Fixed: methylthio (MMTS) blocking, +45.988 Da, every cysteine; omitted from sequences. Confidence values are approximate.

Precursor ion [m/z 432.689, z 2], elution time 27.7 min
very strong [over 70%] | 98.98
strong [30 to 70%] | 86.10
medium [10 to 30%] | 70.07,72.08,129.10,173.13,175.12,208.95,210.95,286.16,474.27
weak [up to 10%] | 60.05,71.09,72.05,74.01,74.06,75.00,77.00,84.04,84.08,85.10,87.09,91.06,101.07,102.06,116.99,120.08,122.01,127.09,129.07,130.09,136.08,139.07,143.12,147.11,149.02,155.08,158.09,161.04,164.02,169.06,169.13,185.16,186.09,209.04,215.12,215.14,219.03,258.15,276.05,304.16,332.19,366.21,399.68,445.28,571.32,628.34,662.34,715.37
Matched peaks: S immonium 60.05, P immonium 70.07, E-H2O immonium 84.04, L/I immonium 86.10, E immonium 102.06, a1 122.01, y1-NH3 158.09, y1 175.12, a2 209.04, b2-H2O 219.03, b3-H2O 276.05, y5++ 286.16, y2 304.16, y4 474.27, y5 571.32, y6 628.34, y7 715.37
Peptide: CSGPGLER
Assignment confidence: 99%
Not ruled out: none in contention
Chemical formula: C33H57N11O12S2 | Cleavages seen: 6 of 7 | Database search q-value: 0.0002 | Protein: Filamin-A (FLNA, P21333) | Species: Homo sapiens | Order taken from the database: G5-L6

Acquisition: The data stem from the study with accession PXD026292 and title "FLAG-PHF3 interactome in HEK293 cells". This one is from Homo sapiens. Protein digestion was performed with trypsin. Tandem mass spectra were obtained on Q Exactive by means of HCD fragmentation.